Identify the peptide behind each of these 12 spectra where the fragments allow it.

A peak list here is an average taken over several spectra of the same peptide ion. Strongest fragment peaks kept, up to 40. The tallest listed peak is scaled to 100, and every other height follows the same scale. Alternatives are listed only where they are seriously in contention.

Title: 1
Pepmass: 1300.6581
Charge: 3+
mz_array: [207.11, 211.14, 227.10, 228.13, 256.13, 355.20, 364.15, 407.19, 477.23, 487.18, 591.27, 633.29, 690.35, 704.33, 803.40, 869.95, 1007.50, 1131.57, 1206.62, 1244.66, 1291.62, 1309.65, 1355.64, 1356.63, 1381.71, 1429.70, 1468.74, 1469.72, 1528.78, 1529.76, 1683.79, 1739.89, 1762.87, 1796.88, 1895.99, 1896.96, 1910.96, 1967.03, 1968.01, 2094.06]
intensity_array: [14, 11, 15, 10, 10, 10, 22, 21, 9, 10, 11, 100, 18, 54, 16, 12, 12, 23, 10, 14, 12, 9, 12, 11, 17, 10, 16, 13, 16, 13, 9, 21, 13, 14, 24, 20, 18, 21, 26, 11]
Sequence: AYELNVFSFFHLSQLIAPEMEKN[Deamidated]GGGVILTITSMAA
Match confidence: 60%
Next best: n/a
Identified fragments:
mz,ion
364.15,b3
477.23,b4
591.27,b5
690.35,b6
1355.64,b11
1468.74,b12
1683.79,b14
1796.88,b15
1896.96,b35-H2O 2+
207.11,a2
487.18,PEME internal
1356.63,b11 isotope

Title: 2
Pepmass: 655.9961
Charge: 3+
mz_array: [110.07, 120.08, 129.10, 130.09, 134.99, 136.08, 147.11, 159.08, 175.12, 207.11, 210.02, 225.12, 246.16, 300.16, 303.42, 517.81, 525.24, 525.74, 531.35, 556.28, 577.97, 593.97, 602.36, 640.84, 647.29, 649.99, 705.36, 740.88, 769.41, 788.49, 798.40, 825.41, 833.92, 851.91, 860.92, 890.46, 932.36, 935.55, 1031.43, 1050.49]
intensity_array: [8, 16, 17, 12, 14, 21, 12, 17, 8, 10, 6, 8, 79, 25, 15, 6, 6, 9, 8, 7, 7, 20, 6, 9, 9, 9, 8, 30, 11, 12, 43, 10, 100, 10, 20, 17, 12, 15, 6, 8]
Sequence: DAIADAEQRGEHALKDAR
Match confidence: 99%
Next best: n/a
Identified fragments:
mz,ion
175.12,y1
246.16,y2
602.36,y5
640.84,y11 2+
705.36,y12 2+
740.88,y13 2+
798.40,y14 2+
833.92,y15 2+
556.28,y15 3+
890.46,y16 2+
593.97,y16 3+
300.16,b3
647.29,b12 2+
860.92,b16 2+
825.41,y15-NH3 2+
851.91,b16-H2O 2+
159.08,a2
649.99,precursor-H2O 3+
110.07,immonium H

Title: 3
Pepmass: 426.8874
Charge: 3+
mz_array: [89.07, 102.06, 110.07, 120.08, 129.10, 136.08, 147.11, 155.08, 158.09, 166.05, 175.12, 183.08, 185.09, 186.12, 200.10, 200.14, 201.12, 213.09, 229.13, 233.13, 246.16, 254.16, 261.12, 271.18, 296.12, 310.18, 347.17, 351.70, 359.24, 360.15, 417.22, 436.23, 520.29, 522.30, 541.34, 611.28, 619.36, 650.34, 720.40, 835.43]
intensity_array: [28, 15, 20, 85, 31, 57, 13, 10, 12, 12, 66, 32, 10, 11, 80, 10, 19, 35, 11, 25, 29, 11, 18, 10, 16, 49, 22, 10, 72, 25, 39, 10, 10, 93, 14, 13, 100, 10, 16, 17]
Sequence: AQFPDTPYIAR
Match confidence: 99%
Next best: n/a
Identified fragments:
mz,ion
175.12,y1
246.16,y2
359.24,y3
522.30,y4
619.36,y5
310.18,y5 2+
720.40,y6
835.43,y7
200.10,b2
347.17,b3
158.09,y1-NH3
229.13,y2-NH3
351.70,y6-H2O 2+
183.08,b2-NH3
185.09,PD-CO internal
213.09,PD internal
233.13,PY-CO internal
261.12,PY internal
360.15,FPD internal
120.08,immonium F
136.08,immonium Y

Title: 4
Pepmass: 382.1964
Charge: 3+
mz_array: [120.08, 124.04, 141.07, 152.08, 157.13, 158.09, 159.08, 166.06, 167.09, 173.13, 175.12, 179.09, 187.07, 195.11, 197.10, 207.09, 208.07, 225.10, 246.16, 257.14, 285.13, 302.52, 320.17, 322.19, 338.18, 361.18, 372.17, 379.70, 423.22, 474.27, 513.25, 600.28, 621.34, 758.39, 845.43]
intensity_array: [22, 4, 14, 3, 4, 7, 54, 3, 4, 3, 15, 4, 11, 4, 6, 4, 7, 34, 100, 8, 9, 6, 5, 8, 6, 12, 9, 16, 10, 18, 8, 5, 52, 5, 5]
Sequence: DALSHFLDAR
Match confidence: 99%
Next best: n/a
Identified fragments:
mz,ion
175.12,y1
246.16,y2
361.18,y3
474.27,y4
621.34,y5
758.39,y6
379.70,y6 2+
845.43,y7
423.22,y7 2+
320.17,y8 3+
187.07,b2
158.09,y1-NH3
159.08,a2
197.10,SH-CO internal
207.09,SH-H2O internal
225.10,SH internal
257.14,HF-CO internal
285.13,HF internal
338.18,LSH internal
372.17,SHF internal
513.25,HFLD internal
120.08,immonium F

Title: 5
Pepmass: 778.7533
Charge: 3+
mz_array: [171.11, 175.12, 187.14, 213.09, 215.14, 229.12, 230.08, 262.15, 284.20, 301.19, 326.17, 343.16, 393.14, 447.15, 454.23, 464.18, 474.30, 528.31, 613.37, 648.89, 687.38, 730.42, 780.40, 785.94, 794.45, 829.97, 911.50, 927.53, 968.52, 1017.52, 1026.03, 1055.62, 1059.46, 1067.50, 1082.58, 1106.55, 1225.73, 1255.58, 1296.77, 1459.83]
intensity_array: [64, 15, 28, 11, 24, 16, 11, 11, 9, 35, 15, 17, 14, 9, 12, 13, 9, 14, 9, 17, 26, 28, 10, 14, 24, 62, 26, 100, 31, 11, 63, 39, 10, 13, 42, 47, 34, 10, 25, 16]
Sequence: AVIDNYAQYAGIKPEQVLVSR
Match confidence: 99%
Next best: n/a
Identified fragments:
mz,ion
175.12,y1
262.15,y2
474.30,y4
927.53,y8
1055.62,y9
528.31,y9 2+
1225.73,y11
613.37,y11 2+
1296.77,y12
648.89,y12 2+
1459.83,y13
730.42,y13 2+
794.45,y14 2+
829.97,y15 2+
911.50,y16 2+
968.52,y17 2+
1026.03,y18 2+
1082.58,y19 2+
171.11,b2
284.20,b3
785.94,y14-NH3 2+
1017.52,y18-NH3 2+
229.12,ID internal
230.08,DN internal
343.16,IDN internal
393.14,DNY internal
454.23,PEQV internal
464.18,DNYA internal

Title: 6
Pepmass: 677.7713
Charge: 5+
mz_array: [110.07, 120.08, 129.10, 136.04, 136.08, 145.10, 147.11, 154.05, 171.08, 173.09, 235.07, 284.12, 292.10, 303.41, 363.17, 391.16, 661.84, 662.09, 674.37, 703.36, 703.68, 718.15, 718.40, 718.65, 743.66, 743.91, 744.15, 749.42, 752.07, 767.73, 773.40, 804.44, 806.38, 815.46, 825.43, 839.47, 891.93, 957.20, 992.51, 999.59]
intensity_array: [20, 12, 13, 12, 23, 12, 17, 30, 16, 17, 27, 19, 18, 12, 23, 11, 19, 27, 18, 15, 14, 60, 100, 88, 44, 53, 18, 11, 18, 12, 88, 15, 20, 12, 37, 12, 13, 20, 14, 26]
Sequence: ATELTPEQAAAVKPFDRVVVTGRFNAIGEAVK
Match confidence: 60%
Next best: n/a
Identified fragments:
mz,ion
147.11,y1
815.46,y23 3+
957.20,y27 3+
173.09,b2
129.10,y1-H2O
284.12,b3-H2O
145.10,a2
674.37,precursor-NH3 5+
120.08,immonium F

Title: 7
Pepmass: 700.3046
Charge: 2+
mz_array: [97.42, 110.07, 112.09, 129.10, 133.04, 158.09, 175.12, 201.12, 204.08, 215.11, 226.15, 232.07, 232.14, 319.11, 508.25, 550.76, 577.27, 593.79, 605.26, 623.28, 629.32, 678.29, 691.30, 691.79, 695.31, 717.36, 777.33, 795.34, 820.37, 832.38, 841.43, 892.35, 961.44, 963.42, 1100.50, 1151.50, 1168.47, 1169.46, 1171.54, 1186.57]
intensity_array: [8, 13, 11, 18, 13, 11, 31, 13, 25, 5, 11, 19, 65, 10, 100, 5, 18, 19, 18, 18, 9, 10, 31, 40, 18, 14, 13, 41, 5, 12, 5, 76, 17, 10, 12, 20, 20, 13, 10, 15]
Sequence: C[Carbamidomethyl]ASTSNRN[Deamidated]FEGR
Match confidence: 99%
Next best: n/a
Identified fragments:
mz,ion
175.12,y1
232.14,y2
508.25,y4
623.28,y5
232.07,b2
319.11,b3
777.33,b7
892.35,b8
1168.47,b10
158.09,y1-NH3
215.11,y2-NH3
605.26,y5-H2O
963.42,y8-NH3
1151.50,y10-NH3
133.04,a1
204.08,a2
691.30,precursor-H2O 2+
691.79,precursor-NH3 2+
112.09,immonium R-NH3
1169.46,b10 isotope

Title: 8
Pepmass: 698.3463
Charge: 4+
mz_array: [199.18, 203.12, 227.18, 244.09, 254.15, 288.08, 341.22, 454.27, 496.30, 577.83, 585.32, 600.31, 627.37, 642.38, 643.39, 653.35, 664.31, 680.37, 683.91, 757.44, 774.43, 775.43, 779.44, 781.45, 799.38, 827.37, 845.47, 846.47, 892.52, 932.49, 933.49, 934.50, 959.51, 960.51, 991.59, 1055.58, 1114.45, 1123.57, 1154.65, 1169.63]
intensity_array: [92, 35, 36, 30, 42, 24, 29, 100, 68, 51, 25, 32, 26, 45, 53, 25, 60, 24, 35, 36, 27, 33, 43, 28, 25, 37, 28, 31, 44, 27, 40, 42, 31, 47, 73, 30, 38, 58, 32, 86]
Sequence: ARESYGYN[Deamidated]GDYFLVYPIKVNQHR
Match confidence: 90%
Next best: n/a
Identified fragments:
mz,ion
653.35,y5
781.45,y6
991.59,y8
496.30,y8 2+
1154.65,y9
577.83,y9 2+
627.37,y10 2+
683.91,y11 2+
757.44,y12 2+
664.31,b6
827.37,b7
1114.45,b10
799.38,a7
288.08,N[Deamidated]GD internal

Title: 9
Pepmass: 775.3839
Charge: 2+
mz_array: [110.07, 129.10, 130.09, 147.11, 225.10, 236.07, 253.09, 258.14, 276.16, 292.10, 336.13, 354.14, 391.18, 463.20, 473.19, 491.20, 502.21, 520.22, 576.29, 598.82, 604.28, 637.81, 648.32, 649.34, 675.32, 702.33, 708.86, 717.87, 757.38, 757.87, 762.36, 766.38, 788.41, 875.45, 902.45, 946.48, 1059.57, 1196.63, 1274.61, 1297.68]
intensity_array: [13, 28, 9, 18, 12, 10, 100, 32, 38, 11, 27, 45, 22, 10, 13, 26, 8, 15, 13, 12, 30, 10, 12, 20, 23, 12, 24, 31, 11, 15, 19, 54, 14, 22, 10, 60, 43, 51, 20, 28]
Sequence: DHTHLALNKEDEK
Match confidence: 99%
Next best: n/a
Identified fragments:
mz,ion
147.11,y1
276.16,y2
391.18,y3
520.22,y4
648.32,y5
762.36,y6
875.45,y7
946.48,y8
1059.57,y9
1196.63,y10
598.82,y10 2+
1297.68,y11
649.34,y11 2+
717.87,y12 2+
253.09,b2
354.14,b3
491.20,b4
604.28,b5
675.32,b6
788.41,b7
902.45,b8
1274.61,b11
637.81,b11 2+
702.33,b12 2+
129.10,y1-H2O
130.09,y1-NH3
258.14,y2-H2O
502.21,y4-H2O
708.86,y12-H2O 2+
336.13,b3-H2O
473.19,b4-H2O
225.10,a2
463.20,a4
576.29,a5
766.38,precursor-H2O 2+
110.07,immonium H

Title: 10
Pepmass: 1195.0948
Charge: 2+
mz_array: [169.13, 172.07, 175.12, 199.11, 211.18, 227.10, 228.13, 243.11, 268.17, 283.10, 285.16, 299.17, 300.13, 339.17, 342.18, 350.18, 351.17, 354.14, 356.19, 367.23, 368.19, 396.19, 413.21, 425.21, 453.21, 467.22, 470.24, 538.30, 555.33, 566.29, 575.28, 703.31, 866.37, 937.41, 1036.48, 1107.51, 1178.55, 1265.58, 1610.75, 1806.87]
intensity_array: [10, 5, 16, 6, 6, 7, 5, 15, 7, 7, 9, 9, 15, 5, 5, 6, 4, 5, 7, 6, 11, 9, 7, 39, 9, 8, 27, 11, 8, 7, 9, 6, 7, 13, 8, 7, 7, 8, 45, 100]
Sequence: AVQNGIPVPTFSAAVAYYDSYR
Match confidence: 99%
Next best: n/a
Identified fragments:
mz,ion
175.12,y1
425.21,y3
703.31,y5
866.37,y6
937.41,y7
1036.48,y8
1107.51,y9
1178.55,y10
1265.58,y11
1610.75,y14
1806.87,y16
299.17,b3
413.21,b4
470.24,b5
396.19,b4-NH3
453.21,b5-NH3
566.29,b6-NH3
172.07,NG internal
199.11,PT internal
228.13,VQ internal
243.11,QN internal
268.17,GIP internal
285.16,NGI internal
300.13,QNG internal
342.18,VQN internal
367.23,GIPV internal
575.28,PTFSAA internal

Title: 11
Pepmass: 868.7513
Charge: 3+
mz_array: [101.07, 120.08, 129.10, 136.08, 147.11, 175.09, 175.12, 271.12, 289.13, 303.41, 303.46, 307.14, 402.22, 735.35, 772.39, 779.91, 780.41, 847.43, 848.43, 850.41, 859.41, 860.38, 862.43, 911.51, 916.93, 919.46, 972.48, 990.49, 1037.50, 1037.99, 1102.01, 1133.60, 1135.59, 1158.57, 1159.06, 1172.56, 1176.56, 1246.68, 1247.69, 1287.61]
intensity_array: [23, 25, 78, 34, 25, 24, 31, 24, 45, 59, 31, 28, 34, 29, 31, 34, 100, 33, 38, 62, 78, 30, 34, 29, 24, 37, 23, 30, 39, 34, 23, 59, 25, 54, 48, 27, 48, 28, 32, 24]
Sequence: C[Carbamidomethyl]KLEGAIAEAEQQGEAALNDAKC[Carbamidomethyl]K
Match confidence: 99%
Next best: n/a
Identified fragments:
mz,ion
147.11,y1
307.14,y2
735.35,y6
848.43,y7
919.46,y8
990.49,y9
1176.56,y11
916.93,y17 2+
1037.50,y20 2+
1102.01,y21 2+
1158.57,y22 2+
289.13,b2
402.22,b3
772.39,b7
972.48,b9
1172.56,b11
129.10,y1-H2O
1287.61,y12-NH3
271.12,b2-H2O
101.07,immonium Q
1037.99,y20 2+ isotope

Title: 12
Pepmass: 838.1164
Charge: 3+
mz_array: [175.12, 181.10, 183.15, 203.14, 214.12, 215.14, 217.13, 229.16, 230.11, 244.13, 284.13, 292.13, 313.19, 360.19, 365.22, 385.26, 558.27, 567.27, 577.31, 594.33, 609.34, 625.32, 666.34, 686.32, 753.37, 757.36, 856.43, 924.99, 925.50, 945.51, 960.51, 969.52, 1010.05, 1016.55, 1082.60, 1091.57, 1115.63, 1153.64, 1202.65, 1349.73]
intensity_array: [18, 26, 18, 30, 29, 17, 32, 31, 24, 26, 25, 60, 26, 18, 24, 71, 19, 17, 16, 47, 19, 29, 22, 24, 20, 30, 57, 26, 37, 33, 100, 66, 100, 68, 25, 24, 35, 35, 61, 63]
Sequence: ASVYHQAVILALSPFHNAVYQAL
Match confidence: 99%
Next best: n/a
Identified fragments:
mz,ion
203.14,y2
558.27,b5
686.32,b6
757.36,b7
856.43,b8
969.52,b9
1082.60,b10
1153.64,b11
924.99,b17 2+
960.51,b18 2+
1010.05,b19 2+
1091.57,b20 2+
313.19,y3-H2O
567.27,PFHNA internal
666.34,PFHNAV internal
925.50,b17 2+ isotope

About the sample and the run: Species of origin: Escherichia coli. The experiment used HCD for fragmentation.